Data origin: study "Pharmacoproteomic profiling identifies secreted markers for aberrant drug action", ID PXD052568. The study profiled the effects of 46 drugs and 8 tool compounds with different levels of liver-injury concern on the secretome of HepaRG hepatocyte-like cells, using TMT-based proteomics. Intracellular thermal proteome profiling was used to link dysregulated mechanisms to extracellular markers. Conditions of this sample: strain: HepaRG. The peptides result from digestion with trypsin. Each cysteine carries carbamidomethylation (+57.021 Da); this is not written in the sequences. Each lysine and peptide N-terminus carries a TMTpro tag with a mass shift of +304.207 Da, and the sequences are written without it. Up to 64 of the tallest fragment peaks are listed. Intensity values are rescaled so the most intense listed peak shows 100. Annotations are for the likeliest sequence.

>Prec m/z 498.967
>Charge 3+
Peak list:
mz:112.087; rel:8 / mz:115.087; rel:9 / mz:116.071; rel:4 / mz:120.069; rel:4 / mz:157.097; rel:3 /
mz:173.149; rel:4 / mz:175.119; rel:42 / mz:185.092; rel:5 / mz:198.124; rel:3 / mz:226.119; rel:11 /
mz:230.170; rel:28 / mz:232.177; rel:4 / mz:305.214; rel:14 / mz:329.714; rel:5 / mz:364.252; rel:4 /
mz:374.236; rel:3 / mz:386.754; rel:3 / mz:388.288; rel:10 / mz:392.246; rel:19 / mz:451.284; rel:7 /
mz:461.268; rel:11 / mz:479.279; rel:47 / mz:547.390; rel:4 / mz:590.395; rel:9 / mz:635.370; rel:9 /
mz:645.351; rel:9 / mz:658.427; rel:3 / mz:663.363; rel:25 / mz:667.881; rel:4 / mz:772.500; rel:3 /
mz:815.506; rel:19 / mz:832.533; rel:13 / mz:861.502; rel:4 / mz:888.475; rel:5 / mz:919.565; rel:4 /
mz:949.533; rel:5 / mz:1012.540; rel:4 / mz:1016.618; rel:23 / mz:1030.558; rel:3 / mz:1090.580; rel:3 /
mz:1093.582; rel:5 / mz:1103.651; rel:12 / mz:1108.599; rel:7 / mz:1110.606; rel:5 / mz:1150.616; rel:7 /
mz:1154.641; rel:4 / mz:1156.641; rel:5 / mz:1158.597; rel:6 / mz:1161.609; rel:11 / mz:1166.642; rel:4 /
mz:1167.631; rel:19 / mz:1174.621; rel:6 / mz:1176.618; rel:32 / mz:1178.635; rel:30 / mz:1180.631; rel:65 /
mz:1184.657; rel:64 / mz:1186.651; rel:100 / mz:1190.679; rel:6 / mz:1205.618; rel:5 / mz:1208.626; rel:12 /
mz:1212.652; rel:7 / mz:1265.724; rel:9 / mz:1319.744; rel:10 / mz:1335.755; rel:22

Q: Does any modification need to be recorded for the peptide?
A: Nope.

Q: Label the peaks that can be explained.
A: 175.119 = y1+ +R, 832.533 = y4+ +PQK, 919.565 = y5+ +S, 1016.618 = y6+ +P, 1103.651 = y7+ +S, 392.246 = b1+ +S, 479.279 = b2+ +S, 663.363 = b4+ +PS, 888.475 = b6+ +PQ, 590.395 = y2-NH3+, 815.506 = y4-NH3+, 461.268 = b2-H2O+, 645.351 = b4-H2O+, 364.252 = a1+, 451.284 = a2+, 635.370 = a4+, 112.087 = immonium R-NH3, 305.214 = tag ion

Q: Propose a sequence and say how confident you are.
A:
- SSPSPQKR | high

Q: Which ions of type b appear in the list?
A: b1, b2, b4 and b6.

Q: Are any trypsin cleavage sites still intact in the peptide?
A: 1 missed, following K7.